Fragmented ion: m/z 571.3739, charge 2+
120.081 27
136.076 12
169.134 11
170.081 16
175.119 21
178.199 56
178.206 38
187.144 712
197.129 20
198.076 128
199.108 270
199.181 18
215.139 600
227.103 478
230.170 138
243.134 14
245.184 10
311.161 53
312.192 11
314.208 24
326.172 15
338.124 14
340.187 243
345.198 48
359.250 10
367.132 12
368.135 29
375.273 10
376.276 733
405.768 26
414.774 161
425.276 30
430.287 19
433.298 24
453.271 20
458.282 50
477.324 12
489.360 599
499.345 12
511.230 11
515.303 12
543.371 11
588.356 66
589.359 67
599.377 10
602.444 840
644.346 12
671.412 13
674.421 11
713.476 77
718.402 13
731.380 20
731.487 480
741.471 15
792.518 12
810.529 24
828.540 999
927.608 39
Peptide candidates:
  TLVPELIK[TMT6plex]	99%
Modified residues: a TMT 6/10/11-plex tag on K8
Chemical formula: C51[13C]4H97N10[15N]O14
Mass error: +1.0 ppm
Intensity explained: 87%
Protein: Methylmalonyl-CoA mutase, mitochondrial (Mmut, P16332)
Species: Mus musculus
Measured neutral mass: 1140.733 Da
Labelled peaks:
120.081 27 ?
136.076 12 ?
169.134 11 ?
170.081 16 ?
175.119 21 ?
178.199 56 ?
178.206 38 ?
187.144 712 a2
197.129 20 b2-H2O
198.076 128 ?
199.108 270 int. PE-CO
199.181 18 ?
215.139 600 b2
227.103 478 int. PE
230.170 138 cleaved tag
243.134 14 int. EL
245.184 10 ?
311.161 53 ?
312.192 11 ?
314.208 24 b3
326.172 15 int. VPE
338.124 14 ?
340.187 243 int. PEL
345.198 48 ?
359.250 10 y1-NH3
367.132 12 ?
368.135 29 ?
375.273 10 ?
376.276 733 y1
405.768 26 y5-H2O 2+
414.774 161 y5 2+
425.276 30 ?
430.287 19 ?
433.298 24 ?
453.271 20 int. PELI
458.282 50 ?
477.324 12 ?
489.360 599 y2
499.345 12 ?
511.230 11 ?
515.303 12 ?
543.371 11 ?
588.356 66 ?
589.359 67 ?
599.377 10 ?
602.444 840 y3
644.346 12 ?
671.412 13 ?
674.421 11 ?
713.476 77 y4-H2O
718.402 13 ?
731.380 20 ?
731.487 480 y4
741.471 15 ?
792.518 12 ?
810.529 24 y5-H2O
828.540 999 y5
927.608 39 y6

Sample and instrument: This one is from Mus musculus. Sample conditions: run type: fraction series; material: liver; genotype: Hlcs floxed; time: 24 h fasted; tmt mix: eGFP-injected control and iCre-injected Hlcs liver knockout; fraction: 1. The proteins underwent trypsin digestion. Fragment spectra were generated by HCD and measured on Orbitrap Fusion Lumos.